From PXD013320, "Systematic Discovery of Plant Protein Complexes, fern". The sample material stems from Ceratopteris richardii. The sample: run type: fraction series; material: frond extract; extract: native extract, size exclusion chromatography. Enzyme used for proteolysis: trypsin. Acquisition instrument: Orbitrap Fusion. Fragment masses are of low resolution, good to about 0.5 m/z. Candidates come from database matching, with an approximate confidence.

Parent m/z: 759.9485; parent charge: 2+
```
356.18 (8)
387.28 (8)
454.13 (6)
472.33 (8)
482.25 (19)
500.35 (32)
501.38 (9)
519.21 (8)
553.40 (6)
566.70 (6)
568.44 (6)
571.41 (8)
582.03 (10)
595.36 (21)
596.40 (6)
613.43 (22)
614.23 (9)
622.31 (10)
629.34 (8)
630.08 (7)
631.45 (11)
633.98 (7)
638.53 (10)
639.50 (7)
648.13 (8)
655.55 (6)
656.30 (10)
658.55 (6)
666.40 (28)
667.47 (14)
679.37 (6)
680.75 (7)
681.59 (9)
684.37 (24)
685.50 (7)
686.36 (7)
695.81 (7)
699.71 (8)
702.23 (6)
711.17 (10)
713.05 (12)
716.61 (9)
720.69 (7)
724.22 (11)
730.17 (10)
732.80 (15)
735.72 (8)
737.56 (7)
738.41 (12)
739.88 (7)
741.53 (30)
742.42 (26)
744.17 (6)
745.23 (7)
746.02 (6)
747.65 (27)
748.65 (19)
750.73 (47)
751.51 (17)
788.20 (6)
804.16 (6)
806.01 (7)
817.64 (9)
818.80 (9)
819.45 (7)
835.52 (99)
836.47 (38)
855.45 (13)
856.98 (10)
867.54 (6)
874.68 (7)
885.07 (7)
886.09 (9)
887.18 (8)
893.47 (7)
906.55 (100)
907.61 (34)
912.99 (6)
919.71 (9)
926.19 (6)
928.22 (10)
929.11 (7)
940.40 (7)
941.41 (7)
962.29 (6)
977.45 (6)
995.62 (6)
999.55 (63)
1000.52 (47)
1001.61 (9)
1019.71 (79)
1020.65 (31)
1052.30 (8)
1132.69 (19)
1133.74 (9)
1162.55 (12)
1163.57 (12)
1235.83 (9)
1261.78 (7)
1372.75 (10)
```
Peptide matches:
- GTVEIIAPVELIHK (prob. 0.99)
PTMs: none | Molecular formula: C70H119N17O20 | Error: +0.5 ppm | Explained intensity: 49% | Bonds covered: 8 of 13 | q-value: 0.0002 | Neutral mass: 1517.882 Da
Fragment annotation: 906.55 [y8] | 835.52 [y7] | 1019.71 [y9] | 750.73 [parent-H2O^2+] | 836.47 [y7 iso1] | 907.61 [y8 iso1] | 500.35 [b5] | 1020.65 [y9 iso1] | 666.40 [b7-H2O] | 684.37 [b7] | 613.43 [b6] | 595.36 [b6-H2O] | 482.25 [b5-H2O] | 1132.69 [y10] | 667.47 [b7-H2O iso1] | 738.41 [y6] | 631.45 [y11^2+] | 1372.75 [b13] | 1235.83 [b12] | 1133.74 [y10 iso1] | 501.38 [b5 iso1] | 614.23 [b6 iso1] | 472.33 [a5] | 387.28 [b4] | 685.50 [b7 iso1] | 1261.78 [y11] | 596.40 [b6-H2O iso1]